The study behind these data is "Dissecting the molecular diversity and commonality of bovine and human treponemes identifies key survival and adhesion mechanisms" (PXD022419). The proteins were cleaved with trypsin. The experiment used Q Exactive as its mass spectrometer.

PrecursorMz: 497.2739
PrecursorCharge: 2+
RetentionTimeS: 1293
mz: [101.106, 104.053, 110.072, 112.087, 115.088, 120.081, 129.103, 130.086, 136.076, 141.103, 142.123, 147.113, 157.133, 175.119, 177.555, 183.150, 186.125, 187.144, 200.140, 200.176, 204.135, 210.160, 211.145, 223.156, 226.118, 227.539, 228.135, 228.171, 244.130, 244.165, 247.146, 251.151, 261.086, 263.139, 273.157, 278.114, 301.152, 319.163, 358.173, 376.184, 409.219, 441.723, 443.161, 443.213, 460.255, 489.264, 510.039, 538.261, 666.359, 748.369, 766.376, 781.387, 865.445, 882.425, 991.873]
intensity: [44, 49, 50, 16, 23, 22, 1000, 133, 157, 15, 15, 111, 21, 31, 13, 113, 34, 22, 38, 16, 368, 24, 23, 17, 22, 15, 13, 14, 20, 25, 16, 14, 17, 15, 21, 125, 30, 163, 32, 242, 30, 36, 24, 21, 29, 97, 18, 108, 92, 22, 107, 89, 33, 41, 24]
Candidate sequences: {"KVYNIGN(+0.98)GK": "high, 99%"}
Chemical formula: C44H72N12O14; Theoretical neutral mass: 992.5291 Da; Intensity explained: 67%; Measured neutral mass: 992.533 Da
Fragment annotation:
* 129.10 = y1-H2O
* 204.14 = y2
* 376.18 = y4
* 319.16 = y3
* 136.08 = imm. Y
* 130.09 = y1-NH3
* 147.11 = y1
* 766.38 = y7
* 489.26 = y5
* 101.11 = a1
* 186.13 = y2-H2O
* 865.45 = y8
* 358.17 = y4-H2O
* 301.15 = y3-H2O
* 210.16 = b2-H2O
* 211.15 = b2-NH3
* 200.18 = a2
* 228.17 = b2